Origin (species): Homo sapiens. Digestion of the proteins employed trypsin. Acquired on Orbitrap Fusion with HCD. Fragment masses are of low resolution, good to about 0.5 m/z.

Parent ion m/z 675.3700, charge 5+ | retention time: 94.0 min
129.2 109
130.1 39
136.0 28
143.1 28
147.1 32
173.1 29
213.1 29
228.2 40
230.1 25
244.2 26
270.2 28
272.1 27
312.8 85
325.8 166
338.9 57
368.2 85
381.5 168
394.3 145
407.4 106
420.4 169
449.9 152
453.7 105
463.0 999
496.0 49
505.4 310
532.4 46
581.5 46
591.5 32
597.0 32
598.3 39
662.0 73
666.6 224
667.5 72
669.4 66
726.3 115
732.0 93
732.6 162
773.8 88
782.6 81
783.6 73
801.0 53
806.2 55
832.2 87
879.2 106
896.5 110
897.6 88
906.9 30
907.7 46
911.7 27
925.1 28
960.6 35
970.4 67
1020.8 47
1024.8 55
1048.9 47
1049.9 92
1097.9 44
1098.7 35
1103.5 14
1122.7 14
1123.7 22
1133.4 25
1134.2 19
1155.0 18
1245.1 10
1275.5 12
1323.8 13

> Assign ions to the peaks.
147.1 = y1 +K, 662.0 = y11²⁺, 832.2 = y14²⁺ +VQI, 970.4 = y16²⁺ +FE, 1020.8 = y17²⁺ +T, 1097.9 = y19²⁺ +PG, 1133.4 = y20²⁺ +A, 228.2 = b2 +IN, 669.4 = b6, 505.4 = b9²⁺ +NLI, 129.2 = y1-H2O, 420.4 = y3-H2O, 960.6 = b18-H2O²⁺, 782.6 = y13²⁺ or b15-H2O²⁺, 896.5 = b8 or y15²⁺, 136.0 = imm. Y

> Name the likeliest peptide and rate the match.
INNVIDNLIVAPGTFEVQIEEVRQVGSYKK (prob. 99%)

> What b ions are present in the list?
b2, b6 and b9.

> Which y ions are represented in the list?
y1, y11, y14, y16, y17, y19 and y20.

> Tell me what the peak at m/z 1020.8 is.
m/z 1020.8, ion y17²⁺, the last 17 residues (TFEVQIEEVRQVGSYKK), charge 2+.